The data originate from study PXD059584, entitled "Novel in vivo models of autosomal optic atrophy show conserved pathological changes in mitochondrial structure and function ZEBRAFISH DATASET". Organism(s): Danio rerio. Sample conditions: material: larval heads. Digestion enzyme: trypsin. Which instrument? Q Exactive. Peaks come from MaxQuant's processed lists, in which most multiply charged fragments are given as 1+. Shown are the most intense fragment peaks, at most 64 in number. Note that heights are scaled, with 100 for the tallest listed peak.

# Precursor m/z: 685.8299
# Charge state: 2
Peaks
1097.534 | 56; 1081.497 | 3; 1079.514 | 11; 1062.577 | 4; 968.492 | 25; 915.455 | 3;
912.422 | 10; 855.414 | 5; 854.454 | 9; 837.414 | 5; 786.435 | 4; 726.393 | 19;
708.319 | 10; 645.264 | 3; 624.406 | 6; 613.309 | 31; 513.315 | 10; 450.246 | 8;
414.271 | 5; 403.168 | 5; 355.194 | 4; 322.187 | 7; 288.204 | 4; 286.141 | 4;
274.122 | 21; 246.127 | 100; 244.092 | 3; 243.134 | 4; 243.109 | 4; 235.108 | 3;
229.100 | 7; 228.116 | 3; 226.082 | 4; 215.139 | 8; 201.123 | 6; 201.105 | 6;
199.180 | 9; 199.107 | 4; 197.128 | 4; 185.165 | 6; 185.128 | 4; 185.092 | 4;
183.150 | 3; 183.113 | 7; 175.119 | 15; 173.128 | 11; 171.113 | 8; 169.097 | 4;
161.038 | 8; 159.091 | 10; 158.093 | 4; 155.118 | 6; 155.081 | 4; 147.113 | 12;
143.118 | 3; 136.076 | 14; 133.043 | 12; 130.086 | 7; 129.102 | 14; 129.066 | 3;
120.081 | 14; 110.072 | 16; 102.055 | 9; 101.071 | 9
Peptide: C(+57.02)IENQIYQFR - near certain, 99%
Chemical formula: C60H91N17O18S | Theoretical neutral mass: 1369.6449 Da | Taxon: Danio rerio | Observed mass: 1369.645 Da | Order not fixed by the main ion series: C1-I2
Fragment ions: 175.119 [y1], 322.187 [y2], 450.246 [y3], 613.309 [y4], 726.393 [y5], 854.454 [y6], 968.492 [y7], 1097.534 [y8], 274.122 [b2], 403.168 [b3], 645.264 [b5], 158.093 [y1-NH3], 133.043 [a1], 246.127 [a2], 215.139 [internal IE-CO], 226.082 [internal EN-H2O], 243.109 [internal NQ], 243.134 [internal IE], 244.092 [internal EN], 101.071 [imm. Q], 102.055 [imm. E], 120.081 [imm. F], 136.076 [imm. Y]